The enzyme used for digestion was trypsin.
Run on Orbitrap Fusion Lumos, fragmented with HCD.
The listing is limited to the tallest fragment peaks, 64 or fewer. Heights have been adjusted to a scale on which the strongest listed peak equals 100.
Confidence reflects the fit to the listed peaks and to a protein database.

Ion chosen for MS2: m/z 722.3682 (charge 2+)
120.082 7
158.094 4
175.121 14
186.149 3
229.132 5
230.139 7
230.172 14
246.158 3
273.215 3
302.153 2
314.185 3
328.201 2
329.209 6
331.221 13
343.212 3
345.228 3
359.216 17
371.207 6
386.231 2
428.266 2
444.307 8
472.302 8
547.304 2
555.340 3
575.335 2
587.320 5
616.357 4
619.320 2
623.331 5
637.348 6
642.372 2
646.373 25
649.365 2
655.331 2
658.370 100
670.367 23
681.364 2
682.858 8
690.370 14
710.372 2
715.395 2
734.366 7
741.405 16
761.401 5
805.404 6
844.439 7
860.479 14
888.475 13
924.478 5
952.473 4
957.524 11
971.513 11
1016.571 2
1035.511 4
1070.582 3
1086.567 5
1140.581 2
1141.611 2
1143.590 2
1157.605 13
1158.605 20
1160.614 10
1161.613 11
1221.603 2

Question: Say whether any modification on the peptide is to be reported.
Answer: Yes. What should be reported: a TMT 6/10/11-plex tag on the N-terminus, oxidation on M3 and oxidation on M7.

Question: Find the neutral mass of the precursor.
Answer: The neutral mass is 1442.722 Da, from (m/z − 1.00728) × 2.

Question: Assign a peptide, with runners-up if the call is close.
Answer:
1. [TMT6plex]-ELM[Oxidation]DAFM[Oxidation]VAR (prob. 0.99)

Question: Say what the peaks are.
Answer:
- y6-CH4SO, 646.373
- b4-CH4SO, 670.367
- b1, 359.216
- b5-CH4SO, 741.405
- prec-CH4SO++, 690.370
- y1, 175.121
- tag ion, 230.172
- a1, 331.221
- b6-CH4SO, 888.475
- b2, 472.302
- a2, 444.307
- immonium F, 120.082
- b4, 734.366
- b5, 805.404
- y2-NH3, 229.132
- y7-CH4SO, 761.401
- a6, 924.478
- b6, 952.473
- b7-CH4SO, 1035.511
- y1-NH3, 158.094
- b3-CH4SO, 555.340
- y3, 345.228
- y2, 246.158
- y6, 710.372
- y3-NH3, 328.201
- y4-CH4SO, 428.266
- y5-CH4SO, 575.335